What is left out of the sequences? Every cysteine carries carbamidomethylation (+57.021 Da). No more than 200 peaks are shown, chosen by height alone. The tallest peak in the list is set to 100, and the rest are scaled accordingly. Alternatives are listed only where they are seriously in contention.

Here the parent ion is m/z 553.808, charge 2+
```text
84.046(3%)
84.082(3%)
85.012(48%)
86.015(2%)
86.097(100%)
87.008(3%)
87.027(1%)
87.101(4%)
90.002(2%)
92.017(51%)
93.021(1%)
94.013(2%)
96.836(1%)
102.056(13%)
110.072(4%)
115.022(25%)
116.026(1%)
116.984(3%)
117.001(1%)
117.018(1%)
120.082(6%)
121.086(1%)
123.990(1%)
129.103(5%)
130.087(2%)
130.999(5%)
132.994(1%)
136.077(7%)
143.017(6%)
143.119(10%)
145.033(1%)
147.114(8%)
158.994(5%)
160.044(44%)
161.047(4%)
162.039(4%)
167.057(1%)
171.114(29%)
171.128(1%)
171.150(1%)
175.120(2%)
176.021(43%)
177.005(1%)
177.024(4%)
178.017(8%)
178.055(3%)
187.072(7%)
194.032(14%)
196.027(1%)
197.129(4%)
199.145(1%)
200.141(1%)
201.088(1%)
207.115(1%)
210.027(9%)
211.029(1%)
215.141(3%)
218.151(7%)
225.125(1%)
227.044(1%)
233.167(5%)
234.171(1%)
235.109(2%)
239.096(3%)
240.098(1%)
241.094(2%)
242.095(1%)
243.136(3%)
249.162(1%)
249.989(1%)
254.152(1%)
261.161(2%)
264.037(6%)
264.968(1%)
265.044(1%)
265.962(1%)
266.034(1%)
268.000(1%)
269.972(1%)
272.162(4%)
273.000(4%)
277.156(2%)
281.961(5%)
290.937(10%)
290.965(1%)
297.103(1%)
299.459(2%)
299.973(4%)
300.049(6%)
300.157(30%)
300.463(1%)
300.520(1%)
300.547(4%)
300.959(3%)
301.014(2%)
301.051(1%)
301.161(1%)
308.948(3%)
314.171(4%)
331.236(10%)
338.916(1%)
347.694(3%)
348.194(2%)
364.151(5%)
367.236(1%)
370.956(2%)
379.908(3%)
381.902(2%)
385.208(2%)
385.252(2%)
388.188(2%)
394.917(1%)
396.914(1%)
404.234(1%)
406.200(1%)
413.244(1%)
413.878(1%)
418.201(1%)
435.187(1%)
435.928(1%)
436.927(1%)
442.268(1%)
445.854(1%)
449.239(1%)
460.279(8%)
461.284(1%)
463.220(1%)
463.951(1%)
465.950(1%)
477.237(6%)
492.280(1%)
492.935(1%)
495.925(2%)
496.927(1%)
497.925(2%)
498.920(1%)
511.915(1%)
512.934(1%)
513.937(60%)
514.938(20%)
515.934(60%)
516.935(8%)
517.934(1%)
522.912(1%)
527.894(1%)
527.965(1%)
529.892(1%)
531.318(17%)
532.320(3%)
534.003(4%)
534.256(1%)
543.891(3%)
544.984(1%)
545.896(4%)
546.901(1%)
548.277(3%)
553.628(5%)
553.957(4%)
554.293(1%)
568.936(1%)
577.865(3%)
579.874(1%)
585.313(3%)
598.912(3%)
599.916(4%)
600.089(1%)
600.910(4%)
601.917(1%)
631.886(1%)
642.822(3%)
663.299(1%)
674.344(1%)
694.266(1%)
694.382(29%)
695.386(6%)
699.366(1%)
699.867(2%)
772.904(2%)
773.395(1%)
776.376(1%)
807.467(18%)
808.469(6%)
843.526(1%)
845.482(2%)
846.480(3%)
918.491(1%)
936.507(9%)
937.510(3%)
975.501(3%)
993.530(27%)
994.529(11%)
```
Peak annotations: y1 = 147.114 | y2 = 218.151 | y3 = 331.236 | y4 = 460.279 | y5 = 531.318 | y6 = 694.382 | y6²⁺ = 347.694 | y7 = 807.467 | y7²⁺ = 404.234 | y8 = 936.507 | y9 = 993.530 | b2 = 171.114 | b3 = 300.157 | b4 = 413.244 | y1-H2O = 129.103 | y1-NH3 = 130.087 | y2-H2O = 200.141 | y4-H2O = 442.268 | y8-H2O = 918.491 | a2 = 143.119 | a3 = 272.162 | internal AEL = 314.171 | internal LYA = 348.194 | internal YAE = 364.151 | internal AELA = 385.208 | internal ELY-H2O = 388.188 | internal ELY = 406.200 | internal GELY = 463.220 | internal ELYA = 477.237 | imm E-H2O = 84.046 | imm K-NH3 = 84.082 | imm L/I = 86.097 | imm E = 102.056 | imm Y = 136.077 | imm L/I 13C = 87.101 | y4 13C = 461.284 | y5 13C = 532.320 | y6 13C = 695.386 | y7 13C = 808.469 | y8 13C = 937.510 | y9 13C = 994.529
Best match: LGELYAELAK
Estimated probability: 0.99
Modifications: none; Chemical formula: C51H83N11O16; Calculated monoisotopic mass: 1105.6019 Da; Backbone bonds with an ion: 9 of 9; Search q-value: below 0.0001

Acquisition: Proteolytic enzyme: trypsin. Data were collected on Q Exactive.